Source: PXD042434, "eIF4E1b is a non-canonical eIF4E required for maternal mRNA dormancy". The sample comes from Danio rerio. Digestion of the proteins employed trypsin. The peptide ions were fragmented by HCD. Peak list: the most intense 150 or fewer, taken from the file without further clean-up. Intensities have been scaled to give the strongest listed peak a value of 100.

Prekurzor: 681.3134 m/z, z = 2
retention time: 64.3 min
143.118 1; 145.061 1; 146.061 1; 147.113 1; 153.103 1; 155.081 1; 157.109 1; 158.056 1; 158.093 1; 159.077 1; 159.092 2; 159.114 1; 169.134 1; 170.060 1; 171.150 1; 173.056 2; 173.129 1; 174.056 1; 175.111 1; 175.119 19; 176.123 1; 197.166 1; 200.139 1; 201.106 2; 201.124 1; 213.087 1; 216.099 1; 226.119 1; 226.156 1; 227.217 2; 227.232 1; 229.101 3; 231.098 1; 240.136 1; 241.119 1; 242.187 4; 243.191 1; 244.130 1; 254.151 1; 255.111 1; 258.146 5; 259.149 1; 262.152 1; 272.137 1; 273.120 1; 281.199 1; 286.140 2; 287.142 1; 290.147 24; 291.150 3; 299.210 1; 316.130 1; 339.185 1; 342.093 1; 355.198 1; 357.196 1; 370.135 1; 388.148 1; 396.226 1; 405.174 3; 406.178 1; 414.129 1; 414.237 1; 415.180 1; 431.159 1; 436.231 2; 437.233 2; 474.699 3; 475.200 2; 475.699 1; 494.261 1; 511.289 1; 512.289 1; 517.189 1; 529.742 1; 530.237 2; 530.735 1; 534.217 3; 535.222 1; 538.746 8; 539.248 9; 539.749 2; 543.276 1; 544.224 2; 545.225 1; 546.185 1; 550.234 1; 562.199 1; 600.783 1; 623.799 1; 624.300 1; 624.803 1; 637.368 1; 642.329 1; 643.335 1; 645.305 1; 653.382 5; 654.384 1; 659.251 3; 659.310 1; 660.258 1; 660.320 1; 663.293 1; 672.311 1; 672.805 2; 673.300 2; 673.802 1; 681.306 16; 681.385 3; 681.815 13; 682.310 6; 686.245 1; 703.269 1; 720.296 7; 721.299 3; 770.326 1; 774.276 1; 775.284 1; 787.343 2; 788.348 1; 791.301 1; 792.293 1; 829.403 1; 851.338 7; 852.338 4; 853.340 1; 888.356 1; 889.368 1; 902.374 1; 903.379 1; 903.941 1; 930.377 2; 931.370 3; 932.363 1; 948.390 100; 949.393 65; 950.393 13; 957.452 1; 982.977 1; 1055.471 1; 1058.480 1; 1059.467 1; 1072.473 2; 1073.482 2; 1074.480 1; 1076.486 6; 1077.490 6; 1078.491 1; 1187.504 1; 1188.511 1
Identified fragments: 175.119 -> y1 +R, 290.147 -> y2 +D, 405.174 -> y3 +D, 534.217 -> y4 +E, 720.296 -> y5 +W, 851.338 -> y6 +M, 948.390 -> y7 +P, 474.699 -> y7²⁺, 1076.486 -> y8 +K, 538.746 -> y8²⁺, 623.799 -> y10²⁺ +GI, 173.056 -> b2 +DG, 286.140 -> b3 +I, 414.237 -> b4 +K, 511.289 -> b5 +P, 642.329 -> b6 +M, 957.452 -> b8 +WE, 1072.473 -> b9 +D, 1187.504 -> b10 +D, 157.109 -> y1-H2O, 158.093 -> y1-NH3, 272.137 -> y2-H2O, 273.120 -> y2-NH3, 388.148 -> y3-NH3, 517.189 -> y4-NH3, 703.269 -> y5-NH3, 930.377 -> y7-H2O, 931.370 -> y7-NH3, 1058.480 -> y8-H2O, 1059.467 -> y8-NH3, 529.742 -> y8-H2O²⁺, 530.237 -> y8-NH3²⁺, 396.226 -> b4-H2O, 494.261 -> b5-NH3, 145.061 -> a2, 258.146 -> a3, 672.311 -> precursor-H2O²⁺, 672.805 -> precursor-NH3²⁺, 201.106 -> int. PM-CO, 226.156 -> int. KP, 229.101 -> int. PM, 242.187 -> int. IK, 299.210 -> int. GIK, 316.130 -> int. WE, 357.196 -> int. KPM, 415.180 -> int. PMW, 431.159 -> int. WED, 543.276 -> int. KPMW, 544.224 -> int. PMWE, 546.185 -> int. WEDD, 562.199 -> int. MWED, 659.251 -> int. PMWED, 774.276 -> int. PMWEDD, 159.092 -> immonium W, 176.123 -> y1 M+1, 243.191 -> int. IK M+1, 259.149 -> a3 M+1, 287.142 -> b3 M+1, 291.150 -> y2 M+1, 406.178 -> y3 M+1, 475.200 -> y7²⁺ M+1, 475.699 -> y7²⁺ M+2, 512.289 -> b5 M+1, 530.735 -> y8-NH3²⁺ M+1, 535.222 -> y4 M+1, 539.248 -> y8²⁺ M+1, 539.749 -> y8²⁺ M+2, 545.225 -> int. PMWE M+1, 624.300 -> y10²⁺ M+1, 624.803 -> y10²⁺ M+2, 643.335 -> b6 M+1, 660.258 -> int. PMWED M+1, 721.299 -> y5 M+1, 775.284 -> int. PMWEDD M+1, 852.338 -> y6 M+1, 853.340 -> y6 M+2, 949.393 -> y7 M+1, 950.393 -> y7 M+2, 1073.482 -> b9 M+1, 1074.480 -> b9 M+2, 1077.490 -> y8 M+1, 1078.491 -> y8 M+2, 1188.511 -> b10 M+1
Likeliest peptide: DGIKPMWEDDR
Match confidence: secure
Modifications: none | Molecular formula: C58H88N16O20S | Theoretical neutral mass: 1360.6082 Da | Precursor error: +3.0 ppm | Explained intensity: 81% | Cleavages seen: 10 of 10 | Residues whose order the peaks leave open: none